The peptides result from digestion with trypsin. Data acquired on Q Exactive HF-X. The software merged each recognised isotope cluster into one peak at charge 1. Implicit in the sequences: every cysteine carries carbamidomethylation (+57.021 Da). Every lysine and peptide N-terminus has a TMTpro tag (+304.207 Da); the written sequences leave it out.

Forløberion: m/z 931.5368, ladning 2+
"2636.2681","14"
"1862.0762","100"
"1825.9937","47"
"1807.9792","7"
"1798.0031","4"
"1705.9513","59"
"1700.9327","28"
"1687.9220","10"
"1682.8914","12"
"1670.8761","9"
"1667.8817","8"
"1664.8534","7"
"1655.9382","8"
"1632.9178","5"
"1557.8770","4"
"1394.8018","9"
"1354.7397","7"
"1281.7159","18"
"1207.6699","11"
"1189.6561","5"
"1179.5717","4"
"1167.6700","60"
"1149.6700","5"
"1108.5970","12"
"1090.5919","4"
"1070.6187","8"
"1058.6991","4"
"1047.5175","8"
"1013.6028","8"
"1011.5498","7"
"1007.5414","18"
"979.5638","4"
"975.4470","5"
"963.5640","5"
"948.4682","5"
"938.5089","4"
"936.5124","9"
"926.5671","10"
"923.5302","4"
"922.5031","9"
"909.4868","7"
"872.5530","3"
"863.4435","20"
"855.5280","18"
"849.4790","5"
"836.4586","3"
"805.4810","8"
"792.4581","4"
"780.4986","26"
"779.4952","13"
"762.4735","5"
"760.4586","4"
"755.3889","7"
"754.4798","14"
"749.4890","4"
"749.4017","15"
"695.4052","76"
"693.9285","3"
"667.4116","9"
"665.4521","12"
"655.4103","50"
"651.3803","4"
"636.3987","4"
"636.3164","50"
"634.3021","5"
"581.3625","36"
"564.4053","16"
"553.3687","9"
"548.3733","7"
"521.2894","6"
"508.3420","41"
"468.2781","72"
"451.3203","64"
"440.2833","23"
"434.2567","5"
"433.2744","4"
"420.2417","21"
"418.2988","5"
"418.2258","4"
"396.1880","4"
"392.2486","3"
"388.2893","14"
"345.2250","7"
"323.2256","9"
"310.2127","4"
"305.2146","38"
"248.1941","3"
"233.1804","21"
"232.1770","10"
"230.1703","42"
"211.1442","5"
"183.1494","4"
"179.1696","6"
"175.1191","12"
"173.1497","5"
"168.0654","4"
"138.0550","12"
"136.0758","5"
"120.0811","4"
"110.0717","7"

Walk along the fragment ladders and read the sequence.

The 2+ precursor ion, m/z 931.5368, has neutral mass 1861.059 Da.

y series (read from the C-terminus; start 19.018, water plus a proton):
y1 451.3203: +432.3025 = K(+304.21)
y2 508.3420: +57.0217 = G
y3 655.4103: +147.0683 = F
y4 754.4798: +99.0695 = V
y5 855.5280: +101.0482 = T
y6 926.5671: +71.0391 = A
y7 1013.6028: +87.0357 = S
y8 1070.6187: +57.0159 = G
y9 1167.6700: +97.0513 = P
y10 1281.7159: +114.0459 = N
y11 1394.8018: +113.0859 = L/I
Between the last y ion and the whole peptide (MH+): 467.26 = Y with the terminal +304.21

The b ions, taken from the N-terminus, build up from a proton (1.007):
b1 468.2781: +467.2708 = Y with the terminal +304.21
b2 581.3625: +113.0844 = L/I
b3 695.4052: +114.0427 = N
b4 792.4581: +97.0529 = P
b5 849.4790: +57.0209 = G
b6 936.5124: +87.0334 = S
b7 1007.5414: +71.0290 = A
b8 1108.5970: +101.0556 = T
b9 1207.6699: +99.0729 = V
b10 1354.7397: +147.0698 = F
Going from the last b ion to the whole peptide (MH+ minus water): 489.32 = a gap that may be G + K(+304.21) (this step gives no order)

Calculated mass 1861.059 Da; matched peptide YINPGSATVFGK. The masses do not tell L from I, so that choice is not read from the ladders.

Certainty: very high
Peak annotations: 451.3203 [y1], 508.3420 [y2], 655.4103 [y3], 754.4798 [y4], 855.5280 [y5], 926.5671 [y6], 1013.6028 [y7], 1070.6187 [y8], 1167.6700 [y9], 1281.7159 [y10], 1394.8018 [y11], 468.2781 [b1], 581.3625 [b2], 695.4052 [b3], 792.4581 [b4], 849.4790 [b5], 936.5124 [b6], 1007.5414 [b7], 1108.5970 [b8], 1207.6699 [b9], 1354.7397 [b10], 1149.6700 [y9-H2O], 1090.5919 [b8-H2O], 1189.6561 [b9-H2O], 440.2833 [a1], 553.3687 [a2], 667.4116 [a3], 1862.0762 [precursor], 120.0811 [imm. F], 136.0758 [imm. Y], 305.2146 [cleaved tag]